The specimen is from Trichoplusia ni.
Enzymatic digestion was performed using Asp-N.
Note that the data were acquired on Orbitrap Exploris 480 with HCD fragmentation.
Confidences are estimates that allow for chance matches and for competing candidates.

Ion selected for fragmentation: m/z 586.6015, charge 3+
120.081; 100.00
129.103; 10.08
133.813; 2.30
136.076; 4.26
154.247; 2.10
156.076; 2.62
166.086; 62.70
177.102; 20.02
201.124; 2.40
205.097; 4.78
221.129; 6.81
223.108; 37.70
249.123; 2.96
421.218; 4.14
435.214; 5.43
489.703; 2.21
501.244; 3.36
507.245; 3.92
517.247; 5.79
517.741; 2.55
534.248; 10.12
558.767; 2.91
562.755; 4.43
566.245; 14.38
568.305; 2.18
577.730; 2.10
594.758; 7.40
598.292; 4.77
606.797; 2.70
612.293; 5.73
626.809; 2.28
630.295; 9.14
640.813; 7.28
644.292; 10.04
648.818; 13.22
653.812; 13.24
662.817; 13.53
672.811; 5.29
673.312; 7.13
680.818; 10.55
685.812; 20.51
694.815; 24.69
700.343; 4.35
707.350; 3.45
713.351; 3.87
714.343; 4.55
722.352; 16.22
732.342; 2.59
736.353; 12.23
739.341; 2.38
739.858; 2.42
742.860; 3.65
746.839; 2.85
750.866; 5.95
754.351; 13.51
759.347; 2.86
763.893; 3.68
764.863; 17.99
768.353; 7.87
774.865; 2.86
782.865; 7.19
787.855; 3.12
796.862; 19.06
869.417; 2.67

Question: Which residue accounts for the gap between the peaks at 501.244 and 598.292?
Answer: The step is 97.048; proline (P) has residue mass 97.053 and matches it.

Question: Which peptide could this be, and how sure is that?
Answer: DSAARPRDM(+15.99)DGVTFGF 0.99

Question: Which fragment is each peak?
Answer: Imm-F 120.081; y1 166.086; int VT 201.124; y2-H2O 205.097; int TF-CO 221.129; y2 223.108; int TF 249.123; b8++ 435.214; b5 501.244; b10++ 566.245; b11++ 594.758; b6 598.292; b12++ 644.292; b13-H2O++ 685.812; b13++ 694.815; y13++ 742.860; b14-H2O++ 759.347; b14++ 768.353; b15-H2O++ 787.855; b15++ 796.862; b8 869.417

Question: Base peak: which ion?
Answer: At m/z 120.081 the ion is Imm-F, which denotes the immonium ion of phenylalanine.

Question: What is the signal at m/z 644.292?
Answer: The ion observed at m/z 644.292 is b12++. It represents the first 12 residues (DSAARPRDMDGV), charge 2+.